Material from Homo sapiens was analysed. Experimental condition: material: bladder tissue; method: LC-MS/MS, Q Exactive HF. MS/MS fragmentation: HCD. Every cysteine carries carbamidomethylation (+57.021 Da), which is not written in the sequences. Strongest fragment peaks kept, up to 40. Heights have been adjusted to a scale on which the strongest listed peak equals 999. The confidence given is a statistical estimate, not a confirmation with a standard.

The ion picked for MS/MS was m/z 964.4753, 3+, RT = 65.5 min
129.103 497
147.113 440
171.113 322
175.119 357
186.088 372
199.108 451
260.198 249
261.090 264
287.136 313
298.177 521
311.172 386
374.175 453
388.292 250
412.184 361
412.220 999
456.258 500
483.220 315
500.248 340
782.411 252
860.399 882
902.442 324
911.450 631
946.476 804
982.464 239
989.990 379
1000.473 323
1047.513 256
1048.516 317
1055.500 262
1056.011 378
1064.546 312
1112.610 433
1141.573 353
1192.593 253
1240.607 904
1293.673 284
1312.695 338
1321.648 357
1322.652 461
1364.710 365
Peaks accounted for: 147.113 (y1 +K); 260.198 (y2 +L); 388.292 (y3 +K); 1293.673 (y10); 1364.710 (y11 +A); 946.476 (y17++); 989.990 (y18++ +S); 1240.607 (y23++); 199.108 (b2 +TP); 298.177 (b3 +V); 412.220 (b4 +N); 782.411 (b8); 1000.473 (b10 +MS); 129.103 (y1-H2O); 982.464 (b10-H2O); 171.113 (a2); 287.136 (int(SQA)); 311.172 (int(PVN))
Call: TPVNPSSVMSPAGSSQAEEQQYLDKLK - 90%
PTMs: none
Theoretical neutral mass: 2890.4019 Da
Error: +0.8 ppm
Explained intensity: 48%
Bond coverage: 11 of 26
Species: Homo sapiens
Neutral mass: 2890.404 Da
Residues whose order the peaks leave open: T1-P2, P5-V8, P11-Q16, E18-D24